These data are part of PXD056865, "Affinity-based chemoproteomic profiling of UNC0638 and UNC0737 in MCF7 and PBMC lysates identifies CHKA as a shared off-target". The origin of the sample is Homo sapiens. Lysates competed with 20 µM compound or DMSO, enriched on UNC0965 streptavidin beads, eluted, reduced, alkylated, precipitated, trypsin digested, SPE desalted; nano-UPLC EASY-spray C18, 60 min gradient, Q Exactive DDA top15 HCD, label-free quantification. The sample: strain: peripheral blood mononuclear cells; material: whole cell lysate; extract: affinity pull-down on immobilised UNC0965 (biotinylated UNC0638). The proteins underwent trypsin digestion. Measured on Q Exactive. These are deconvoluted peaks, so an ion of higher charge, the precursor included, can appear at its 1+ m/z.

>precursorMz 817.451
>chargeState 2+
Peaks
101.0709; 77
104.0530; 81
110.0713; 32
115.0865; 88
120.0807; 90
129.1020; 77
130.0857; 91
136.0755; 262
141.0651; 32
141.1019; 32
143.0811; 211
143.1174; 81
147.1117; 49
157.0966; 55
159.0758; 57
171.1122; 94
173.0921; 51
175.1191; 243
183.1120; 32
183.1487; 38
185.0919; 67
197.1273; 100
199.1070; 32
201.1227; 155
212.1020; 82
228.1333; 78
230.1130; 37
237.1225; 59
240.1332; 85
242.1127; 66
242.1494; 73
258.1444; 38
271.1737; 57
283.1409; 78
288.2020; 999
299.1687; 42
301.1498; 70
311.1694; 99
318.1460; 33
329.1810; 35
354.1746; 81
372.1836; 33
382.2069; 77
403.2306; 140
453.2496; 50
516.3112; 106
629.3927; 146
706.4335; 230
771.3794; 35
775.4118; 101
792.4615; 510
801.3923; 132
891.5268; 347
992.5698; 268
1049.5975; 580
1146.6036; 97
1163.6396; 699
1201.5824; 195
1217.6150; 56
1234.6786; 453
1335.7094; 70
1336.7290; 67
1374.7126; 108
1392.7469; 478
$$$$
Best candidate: AAVGTANGTVYLLDLR 0.99
Molecular formula: C72H120N20O23
Share of listed intensity explained: 78%
Backbone bonds with an ion: 14 of 15
Source protein: Telomerase protein component 1 (TEP1, Q99973)
Neutral mass: 1632.887 Da
Matched peaks: 288.2020 (y2), 1163.6396 (y10), 1049.5975 (y9), 792.4615 (y6), 1392.7469 (y13), 1234.6786 (y11), 891.5268 (y7), 992.5698 (y8), 136.0755 (Imm-Y), 175.1191 (y1), 143.0811 (b2), 201.1227 (internal TV), 629.3927 (y5), 403.2306 (y3), 1374.7126 (y13-H2O), 516.3112 (y4), 1146.6036 (y10-NH3), 171.1122 (internal AV), 115.0865 (a2), 240.1332 (internal VGT-H2O), 212.1020 (internal GTA-H2O), 143.1174 (internal AV-CO), 228.1333 (internal AVG), 129.1020 (internal VG-CO), 382.2069 (b5-H2O), 242.1494 (b3), 1335.7094 (y12), 159.0758 (internal GT), 271.1737 (y2-NH3), 157.0966 (internal VG), 173.0921 (internal TA), 453.2496 (b6-H2O), 299.1687 (b4), 258.1444 (internal VGT), 230.1130 (internal GTA), 329.1810 (internal AVGT), 372.1836 (internal NGTV), 183.1120 (internal TV-H2O), 141.0651 (internal GT-H2O)